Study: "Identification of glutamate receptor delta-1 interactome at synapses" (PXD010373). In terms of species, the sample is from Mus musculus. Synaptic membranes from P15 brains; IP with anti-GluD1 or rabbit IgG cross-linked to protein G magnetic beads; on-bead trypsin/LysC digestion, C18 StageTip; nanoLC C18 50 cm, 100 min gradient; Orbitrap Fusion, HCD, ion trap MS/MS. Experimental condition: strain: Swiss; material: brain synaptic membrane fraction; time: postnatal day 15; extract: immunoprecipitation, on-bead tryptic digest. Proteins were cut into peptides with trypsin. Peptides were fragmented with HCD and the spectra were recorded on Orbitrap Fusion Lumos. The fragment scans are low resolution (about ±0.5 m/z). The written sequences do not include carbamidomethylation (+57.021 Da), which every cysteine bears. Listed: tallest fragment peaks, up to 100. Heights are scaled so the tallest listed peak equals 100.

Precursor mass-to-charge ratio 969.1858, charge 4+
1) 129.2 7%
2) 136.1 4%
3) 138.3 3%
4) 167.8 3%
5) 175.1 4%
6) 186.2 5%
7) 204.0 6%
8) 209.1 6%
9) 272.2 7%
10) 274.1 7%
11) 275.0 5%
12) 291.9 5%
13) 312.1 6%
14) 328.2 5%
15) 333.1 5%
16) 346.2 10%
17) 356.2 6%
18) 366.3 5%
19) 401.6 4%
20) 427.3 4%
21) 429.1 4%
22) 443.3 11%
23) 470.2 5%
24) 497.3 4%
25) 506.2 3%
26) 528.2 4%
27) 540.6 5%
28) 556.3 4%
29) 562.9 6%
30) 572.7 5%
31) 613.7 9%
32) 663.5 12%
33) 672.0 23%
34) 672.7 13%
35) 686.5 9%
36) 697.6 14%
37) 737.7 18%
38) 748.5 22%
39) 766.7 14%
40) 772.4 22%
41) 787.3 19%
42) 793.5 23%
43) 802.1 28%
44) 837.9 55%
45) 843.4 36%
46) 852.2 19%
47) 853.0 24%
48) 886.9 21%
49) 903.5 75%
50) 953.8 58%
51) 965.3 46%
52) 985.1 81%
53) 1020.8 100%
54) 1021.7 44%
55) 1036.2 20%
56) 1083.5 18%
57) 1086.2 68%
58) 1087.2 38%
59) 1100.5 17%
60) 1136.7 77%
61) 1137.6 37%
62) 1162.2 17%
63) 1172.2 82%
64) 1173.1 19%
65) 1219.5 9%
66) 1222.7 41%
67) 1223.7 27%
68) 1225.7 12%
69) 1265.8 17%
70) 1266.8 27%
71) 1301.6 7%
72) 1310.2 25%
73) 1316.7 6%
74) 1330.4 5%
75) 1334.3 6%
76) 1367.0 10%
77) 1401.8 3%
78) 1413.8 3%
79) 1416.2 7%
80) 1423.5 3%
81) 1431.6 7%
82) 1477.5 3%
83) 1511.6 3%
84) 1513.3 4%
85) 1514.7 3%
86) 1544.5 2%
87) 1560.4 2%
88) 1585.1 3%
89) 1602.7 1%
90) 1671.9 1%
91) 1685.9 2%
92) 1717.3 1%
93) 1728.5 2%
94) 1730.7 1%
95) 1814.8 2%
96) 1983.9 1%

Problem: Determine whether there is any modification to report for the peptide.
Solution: Modifications to report: none.

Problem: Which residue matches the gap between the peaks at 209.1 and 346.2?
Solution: The gap amounts to 137.1; the matching residue is histidine (H) at residue mass 137.1.

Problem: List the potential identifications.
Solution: AHHPLSGSPEENSSTATMAYMMATPARAEPSNSEASR
Confidence in the match: firm, 99%
Not ruled out: -

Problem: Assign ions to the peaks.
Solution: 175.1 y1, 333.1 y3, 663.5 y6, 686.5 y13++, 772.4 y15++, 837.9 y16++, 903.5 y17++, 985.1 y18++, 1020.8 y19++, 1086.2 y20++, 1136.7 y21++, 1172.2 y22++, 1222.7 y23++, 1265.8 y24++, 1367.0 y26++, 209.1 b2, 346.2 b3, 443.3 b4, 556.3 b5, 787.3 b8, 672.7 b13++, 766.7 b15++, 1602.7 b16, 802.1 b16++, 953.8 b19++, 1100.5 b21++, 328.2 b3-H2O, 1685.9 b17-H2O, 136.1 imm(Y)

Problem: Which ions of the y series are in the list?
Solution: y1, y3, y6, y13, y15, y16, y17, y18, y19, y20, y21, y22, y23, y24 and y26.